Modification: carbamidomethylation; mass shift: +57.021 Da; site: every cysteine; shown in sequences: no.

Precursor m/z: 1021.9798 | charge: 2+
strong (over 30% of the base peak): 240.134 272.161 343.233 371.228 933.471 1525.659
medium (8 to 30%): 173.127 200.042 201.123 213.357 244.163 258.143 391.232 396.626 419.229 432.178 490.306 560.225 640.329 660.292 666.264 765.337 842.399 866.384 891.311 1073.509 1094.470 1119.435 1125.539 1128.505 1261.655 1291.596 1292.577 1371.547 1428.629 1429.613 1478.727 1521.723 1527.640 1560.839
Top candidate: VTGLFPGNYVESIMHYTD
Confidence: probable, 90%
Modified residues: none
Monoisotopic mass: 2041.9455 Da
Mass error: -0.2 ppm
Cleavages seen: 8 of 17
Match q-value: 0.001
Source protein: Abl interactor 1 (ABI1, Q8IZP0)
Protein positions: 491-508
Residues the ladder does not order: V1-T2, G7-Y9, V10-E11, S12-I13, M14-D18
Peak identities: 173.127 -> a2, 201.123 -> b2, 240.134 -> b3-H2O, 258.143 -> b3, 272.161 -> internal TGL, 343.233 -> a4, 371.228 -> b4, 419.229 -> internal TGLF, 666.264 -> y5, 866.384 -> y7, 1094.470 -> y9, 1428.629 -> y12, 1525.659 -> y13

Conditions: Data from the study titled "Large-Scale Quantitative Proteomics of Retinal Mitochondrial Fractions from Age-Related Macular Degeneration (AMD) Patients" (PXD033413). Species sampled: Homo sapiens. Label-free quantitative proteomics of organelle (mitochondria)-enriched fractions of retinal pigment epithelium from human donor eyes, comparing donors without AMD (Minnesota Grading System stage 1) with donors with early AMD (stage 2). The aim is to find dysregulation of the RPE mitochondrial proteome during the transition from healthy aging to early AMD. Conditions of this sample: material: retinal pigment epithelium, organelle-enriched fraction; clinical group: no AMD (Minnesota Grading System stage 1). Protease: trypsin. Source instrument: Orbitrap Fusion Lumos.